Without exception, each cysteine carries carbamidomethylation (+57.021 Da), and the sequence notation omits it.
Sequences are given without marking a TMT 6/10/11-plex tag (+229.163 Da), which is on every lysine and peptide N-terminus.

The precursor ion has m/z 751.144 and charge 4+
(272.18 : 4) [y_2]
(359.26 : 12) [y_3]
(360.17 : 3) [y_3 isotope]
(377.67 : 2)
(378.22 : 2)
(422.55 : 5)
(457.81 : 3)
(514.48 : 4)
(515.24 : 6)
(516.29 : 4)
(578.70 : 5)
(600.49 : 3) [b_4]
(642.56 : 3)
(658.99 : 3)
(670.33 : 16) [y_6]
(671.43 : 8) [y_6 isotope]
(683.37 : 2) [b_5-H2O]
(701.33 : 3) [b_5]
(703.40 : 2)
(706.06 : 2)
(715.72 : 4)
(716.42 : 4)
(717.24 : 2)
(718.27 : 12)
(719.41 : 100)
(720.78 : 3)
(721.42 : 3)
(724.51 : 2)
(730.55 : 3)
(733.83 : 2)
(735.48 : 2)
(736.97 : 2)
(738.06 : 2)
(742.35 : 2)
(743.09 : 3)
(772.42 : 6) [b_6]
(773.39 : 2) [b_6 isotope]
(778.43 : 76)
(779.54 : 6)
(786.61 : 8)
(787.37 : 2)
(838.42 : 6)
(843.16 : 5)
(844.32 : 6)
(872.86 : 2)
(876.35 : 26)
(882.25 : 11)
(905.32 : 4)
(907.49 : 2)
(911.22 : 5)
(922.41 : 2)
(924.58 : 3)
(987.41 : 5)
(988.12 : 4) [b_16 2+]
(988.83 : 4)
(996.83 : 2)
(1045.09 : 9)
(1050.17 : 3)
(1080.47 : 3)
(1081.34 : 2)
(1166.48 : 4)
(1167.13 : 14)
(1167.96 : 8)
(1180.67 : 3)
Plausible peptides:
* ADLATAAADCQICQQQKPTLSPR (fairly high)
Modifications: only the fixed ones | Cleavages seen: 7 of 22 | Protein's organism: Mus musculus | Measured neutral mass: 3000.547 Da

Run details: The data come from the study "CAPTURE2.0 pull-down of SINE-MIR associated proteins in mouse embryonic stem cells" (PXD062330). Organism(s): Mus musculus. The study asks which proteins associate with MIR (a SINE transposable element family) in mouse embryonic stem cells. Cell lines expressing biotinylated dCas9 with MIR-targeting sgRNAs were used for CAPTURE2.0 biotin pull-down, and the captured proteins were quantified by TMT-labelled mass spectrometry, with the conditions multiplexed in one run. Conditions of this sample: strain: embryonic stem cells; material: cells; extract: CAPTURE2.0 biotin pull-down (biotinylated dCas9 with MIR-targeting sgRNAs). Digest: trypsin. Run on Orbitrap Eclipse, fragmented with CID. Fragment tolerance: 0.5 m/z.